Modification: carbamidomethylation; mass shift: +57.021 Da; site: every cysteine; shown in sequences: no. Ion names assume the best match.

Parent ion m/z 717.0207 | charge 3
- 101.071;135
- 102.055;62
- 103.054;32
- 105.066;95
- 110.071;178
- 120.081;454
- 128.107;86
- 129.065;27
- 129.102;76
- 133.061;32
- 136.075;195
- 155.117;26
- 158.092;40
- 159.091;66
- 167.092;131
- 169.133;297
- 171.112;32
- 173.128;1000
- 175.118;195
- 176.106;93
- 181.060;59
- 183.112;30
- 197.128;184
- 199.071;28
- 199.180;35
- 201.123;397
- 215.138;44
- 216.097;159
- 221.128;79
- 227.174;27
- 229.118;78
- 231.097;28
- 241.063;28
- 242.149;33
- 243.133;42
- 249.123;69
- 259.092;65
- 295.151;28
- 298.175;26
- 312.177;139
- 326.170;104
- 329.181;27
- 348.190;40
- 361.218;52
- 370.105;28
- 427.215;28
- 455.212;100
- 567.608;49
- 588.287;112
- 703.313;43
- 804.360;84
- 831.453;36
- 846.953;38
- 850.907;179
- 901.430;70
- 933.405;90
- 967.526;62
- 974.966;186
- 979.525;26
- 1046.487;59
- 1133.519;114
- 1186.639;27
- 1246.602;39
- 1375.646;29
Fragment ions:
immonium E: 102.055
immonium H: 110.071
immonium F: 120.081
y1-NH3: 158.092
int(PV-CO): 169.133
a2: 173.128
y1: 175.118
b2-H2O: 183.112
int(PV): 197.128
b2: 201.123
int(EL-CO): 215.138
int(FT-CO): 221.128
int(VE): 229.118
int(ET): 231.097
int(EL): 243.133
int(FT): 249.123
int(EE): 259.092
y2-NH3: 295.151
int(TPV): 298.175
y2: 312.177
int(PVE): 326.170
b3: 348.190
int(TPVE): 427.215
int(PVEE): 455.212
y4: 588.287
y5: 703.313
y6: 804.360
y14++: 850.907
y15++: 901.430
y7: 933.405
y16++: 974.966
y8: 1046.487
y9: 1133.519
y10: 1246.602
y11: 1375.646
Match: TVFTPVEELSLETDFEHR - confident, 99%
Mods: none; Calculated mass: 2148.0375 Da; Precursor mass error: +1.3 ppm; Explained intensity: 73%; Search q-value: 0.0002; Neutral mass: 2148.040 Da; Order not fixed by the main ion series: T1-V2, P5-E7, F15-E16

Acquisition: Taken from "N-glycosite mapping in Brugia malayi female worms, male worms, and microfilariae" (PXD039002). The biological source of the sample is Brugia malayi. The peptides come from proteins digested with trypsin. How were the spectra acquired? On Q Exactive, using HCD.